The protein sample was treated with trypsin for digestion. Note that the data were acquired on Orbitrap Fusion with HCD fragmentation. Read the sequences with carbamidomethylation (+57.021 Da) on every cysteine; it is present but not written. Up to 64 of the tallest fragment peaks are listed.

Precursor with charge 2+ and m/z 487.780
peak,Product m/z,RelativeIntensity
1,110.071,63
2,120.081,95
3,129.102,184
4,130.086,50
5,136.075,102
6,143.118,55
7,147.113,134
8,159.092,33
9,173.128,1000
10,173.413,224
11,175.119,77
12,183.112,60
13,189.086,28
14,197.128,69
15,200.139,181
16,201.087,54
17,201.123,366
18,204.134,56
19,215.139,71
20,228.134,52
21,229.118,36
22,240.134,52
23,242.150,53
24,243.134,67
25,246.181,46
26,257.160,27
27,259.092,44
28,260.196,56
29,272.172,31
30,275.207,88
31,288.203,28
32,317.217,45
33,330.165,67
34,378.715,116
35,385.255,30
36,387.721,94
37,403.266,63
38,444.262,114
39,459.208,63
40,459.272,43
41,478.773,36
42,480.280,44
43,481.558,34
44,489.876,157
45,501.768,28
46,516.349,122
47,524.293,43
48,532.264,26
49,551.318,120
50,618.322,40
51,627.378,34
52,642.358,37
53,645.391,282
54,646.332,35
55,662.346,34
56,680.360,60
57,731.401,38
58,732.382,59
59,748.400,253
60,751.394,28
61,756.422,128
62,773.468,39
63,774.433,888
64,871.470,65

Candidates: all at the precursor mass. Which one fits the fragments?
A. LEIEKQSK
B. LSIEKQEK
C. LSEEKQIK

C, which is LSEEKQIK. Counting the matched b and y ions gives 2 for A, 4 for B and 9 for C.

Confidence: fairly high
Runners-up: SLEEKQIK | very low
Ion assignments, taking the likeliest candidate: 173.128 a_2; 774.433 y_6; 201.123 b_2; 645.391 y_5; 129.102 y_1-H2O; 147.113 y_1; 756.422 y_6-H2O; 516.349 y_4; 378.715 y_6-H2O²⁺; 387.721 y_6²⁺; 330.165 b_3; 459.208 b_4; 183.112 b_2-H2O; 260.196 y_2; 242.150 int. QI; 130.086 y_1-NH3; 259.092 int. EE; 478.773 p-H2O²⁺; 627.378 y_5-H2O; 257.160 int. KQ